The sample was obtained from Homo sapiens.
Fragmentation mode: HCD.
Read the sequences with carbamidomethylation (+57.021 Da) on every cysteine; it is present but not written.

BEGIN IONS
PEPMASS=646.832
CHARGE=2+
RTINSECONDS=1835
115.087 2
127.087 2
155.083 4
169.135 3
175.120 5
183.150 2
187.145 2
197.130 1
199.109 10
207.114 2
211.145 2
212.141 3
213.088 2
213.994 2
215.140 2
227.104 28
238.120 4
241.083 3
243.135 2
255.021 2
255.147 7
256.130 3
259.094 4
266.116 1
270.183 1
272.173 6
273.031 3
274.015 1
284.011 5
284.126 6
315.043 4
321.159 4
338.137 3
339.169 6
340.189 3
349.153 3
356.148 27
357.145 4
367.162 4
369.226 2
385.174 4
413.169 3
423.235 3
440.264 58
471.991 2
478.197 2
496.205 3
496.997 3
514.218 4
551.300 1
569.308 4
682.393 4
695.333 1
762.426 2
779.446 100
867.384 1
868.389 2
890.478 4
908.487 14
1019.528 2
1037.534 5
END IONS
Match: TGPEEPLEPAPR
Estimated confidence: 0.99
Theoretical neutral mass: 1291.6408 Da
Intensity explained: 84%
Cleavages seen: 8 of 11
Protein: Amyloid-beta A4 precursor protein-binding family A member 3 (APBA3, O96018)
Protein positions: 126-137
Organism: Homo sapiens
Neutral mass: 1291.649 Da
Interpreted peaks:
m/z 127.087: int. GP-CO
m/z 155.083: int. GP
m/z 175.120: y1+
m/z 183.150: int. PL-CO
m/z 199.109: int. PE-CO
m/z 211.145: int. PL
m/z 215.140: int. LE-CO
m/z 227.104: int. PE
m/z 238.120: b3-H2O+
m/z 241.083: int. EE-H2O
m/z 243.135: int. LE
m/z 255.147: y2-NH3+
m/z 256.130: b3+
m/z 259.094: int. EE
m/z 266.116: int. GPE-H2O
m/z 272.173: y2+
m/z 284.126: int. GPE
m/z 338.137: int. PEE-H2O
m/z 340.189: int. EPL
m/z 356.148: int. PEE
m/z 367.162: b4-H2O+
m/z 385.174: b4+
m/z 413.169: int. GPEE
m/z 423.235: y4-NH3+
m/z 440.264: y4+
m/z 496.205: b5-H2O+
m/z 514.218: b5+
m/z 551.300: y5-H2O+
m/z 569.308: y5+
m/z 682.393: y6+
m/z 695.333: int. PEEPLE
m/z 762.426: y7-NH3+
m/z 779.446: y7+
m/z 890.478: y8-H2O+
m/z 908.487: y8+
m/z 1019.528: y9-H2O+
m/z 1037.534: y9+